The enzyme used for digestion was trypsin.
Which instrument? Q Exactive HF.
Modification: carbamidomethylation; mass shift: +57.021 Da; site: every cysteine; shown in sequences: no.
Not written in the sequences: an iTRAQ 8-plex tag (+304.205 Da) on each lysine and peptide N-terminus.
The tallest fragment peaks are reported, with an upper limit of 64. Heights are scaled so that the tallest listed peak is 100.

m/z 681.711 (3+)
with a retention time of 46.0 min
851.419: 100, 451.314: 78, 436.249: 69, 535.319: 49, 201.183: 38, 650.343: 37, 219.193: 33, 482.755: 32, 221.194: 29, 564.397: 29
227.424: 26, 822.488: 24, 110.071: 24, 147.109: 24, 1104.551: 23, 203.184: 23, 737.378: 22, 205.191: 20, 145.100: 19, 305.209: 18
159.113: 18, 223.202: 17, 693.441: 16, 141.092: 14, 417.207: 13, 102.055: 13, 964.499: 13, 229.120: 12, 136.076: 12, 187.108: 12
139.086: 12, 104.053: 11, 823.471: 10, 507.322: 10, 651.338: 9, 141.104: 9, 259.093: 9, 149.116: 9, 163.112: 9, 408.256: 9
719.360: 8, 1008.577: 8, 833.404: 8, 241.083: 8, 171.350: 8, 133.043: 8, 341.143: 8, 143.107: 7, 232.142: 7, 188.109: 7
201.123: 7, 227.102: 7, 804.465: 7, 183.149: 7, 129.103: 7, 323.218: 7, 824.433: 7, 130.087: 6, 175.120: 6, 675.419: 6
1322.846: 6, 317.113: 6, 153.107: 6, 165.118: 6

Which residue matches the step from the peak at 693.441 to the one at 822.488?
The distance between the peaks is 129.047, which fits the residue mass of glutamate (E), 129.043.

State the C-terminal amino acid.
Residue: lysine (K).

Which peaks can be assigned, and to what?
451.314 y(1), 564.397 y(2), 693.441 y(3), 822.488 y(4), 1008.577 y(6), 436.249 b(1), 535.319 b(2), 650.343 b(3), 737.378 b(4), 851.419 b(5), 964.499 b(6), 675.419 y(3)-18, 804.465 y(4)-18, 719.360 b(4)-18, 833.404 b(5)-18, 1104.551 b(8)-18, 408.256 a(1), 507.322 a(2), 159.113 int. SV-28, 187.108 int. SV, 259.093 int. EE, 102.055 E immonium, 104.053 M immonium, 305.209 tag ion

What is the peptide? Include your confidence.
MVN[+0.9840]SNLASVEELK (almost certain, 99%)

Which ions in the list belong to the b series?
b1, b2, b3, b4, b5 and b6.